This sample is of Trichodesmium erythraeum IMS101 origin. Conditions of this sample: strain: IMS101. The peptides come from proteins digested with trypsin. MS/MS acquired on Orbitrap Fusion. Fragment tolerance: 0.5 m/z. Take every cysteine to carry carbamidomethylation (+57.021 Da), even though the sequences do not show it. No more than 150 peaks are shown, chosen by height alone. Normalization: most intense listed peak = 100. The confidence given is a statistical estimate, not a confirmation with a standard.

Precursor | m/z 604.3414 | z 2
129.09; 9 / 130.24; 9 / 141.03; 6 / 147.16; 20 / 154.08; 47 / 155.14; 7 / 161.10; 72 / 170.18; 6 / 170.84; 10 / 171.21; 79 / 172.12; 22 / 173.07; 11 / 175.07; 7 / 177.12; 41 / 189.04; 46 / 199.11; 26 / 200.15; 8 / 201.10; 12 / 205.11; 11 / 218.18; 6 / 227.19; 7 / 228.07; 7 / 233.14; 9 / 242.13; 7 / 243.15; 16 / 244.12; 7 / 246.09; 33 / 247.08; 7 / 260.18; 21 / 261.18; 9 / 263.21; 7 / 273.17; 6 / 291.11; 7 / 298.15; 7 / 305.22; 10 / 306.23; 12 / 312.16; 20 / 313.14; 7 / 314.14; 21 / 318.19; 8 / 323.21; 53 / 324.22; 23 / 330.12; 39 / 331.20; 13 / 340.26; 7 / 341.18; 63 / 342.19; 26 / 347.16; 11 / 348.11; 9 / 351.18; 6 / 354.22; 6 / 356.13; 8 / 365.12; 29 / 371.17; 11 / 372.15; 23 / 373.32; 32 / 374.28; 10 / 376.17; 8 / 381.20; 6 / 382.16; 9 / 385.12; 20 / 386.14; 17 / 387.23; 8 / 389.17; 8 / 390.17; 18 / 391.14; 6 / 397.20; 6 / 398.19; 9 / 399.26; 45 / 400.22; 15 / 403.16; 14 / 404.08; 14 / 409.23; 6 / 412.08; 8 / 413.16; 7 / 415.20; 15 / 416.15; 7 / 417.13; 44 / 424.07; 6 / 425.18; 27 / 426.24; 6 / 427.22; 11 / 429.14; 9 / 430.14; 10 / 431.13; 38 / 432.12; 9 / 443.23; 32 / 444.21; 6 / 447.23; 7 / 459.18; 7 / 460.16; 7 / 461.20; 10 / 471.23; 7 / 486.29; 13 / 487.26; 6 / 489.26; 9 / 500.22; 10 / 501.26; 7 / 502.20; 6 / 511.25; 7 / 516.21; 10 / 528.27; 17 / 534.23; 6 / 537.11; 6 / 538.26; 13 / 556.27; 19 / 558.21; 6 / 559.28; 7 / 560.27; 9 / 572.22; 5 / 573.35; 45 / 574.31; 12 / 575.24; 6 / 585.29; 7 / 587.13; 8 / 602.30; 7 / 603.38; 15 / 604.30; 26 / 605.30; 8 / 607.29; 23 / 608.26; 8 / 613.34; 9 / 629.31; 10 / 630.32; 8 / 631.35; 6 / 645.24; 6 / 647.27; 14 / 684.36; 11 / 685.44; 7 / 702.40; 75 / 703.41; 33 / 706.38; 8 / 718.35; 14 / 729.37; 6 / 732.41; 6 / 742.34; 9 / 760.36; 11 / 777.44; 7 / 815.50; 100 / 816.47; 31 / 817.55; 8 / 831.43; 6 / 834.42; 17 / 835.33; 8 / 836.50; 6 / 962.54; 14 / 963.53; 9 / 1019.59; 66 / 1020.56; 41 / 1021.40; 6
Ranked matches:
1. GMGFLESLLLK, probability 99%
Modifications: none
Elemental formula: C56H94N12O15S
Theoretical neutral mass: 1206.6682 Da
Explained intensity: 31%
Precursor neutral mass: 1206.668 Da
Order taken from the database: G1-M2
What each peak is: 147.16 -> y1; 260.18 -> y2; 373.32 -> y3; 486.29 -> y4; 573.35 -> y5; 702.40 -> y6; 815.50 -> y7; 962.54 -> y8; 1019.59 -> y9; 189.04 -> b2; 246.09 -> b3; 129.09 -> y1-18; 242.13 -> y2-18; 243.15 -> y2-17; 161.10 -> a2; 365.12 -> a4; 374.28 -> y3 isotope; 487.26 -> y4 isotope; 574.31 -> y5 isotope; 703.41 -> y6 isotope; 816.47 -> y7 isotope; 963.53 -> y8 isotope; 1020.56 -> y9 isotope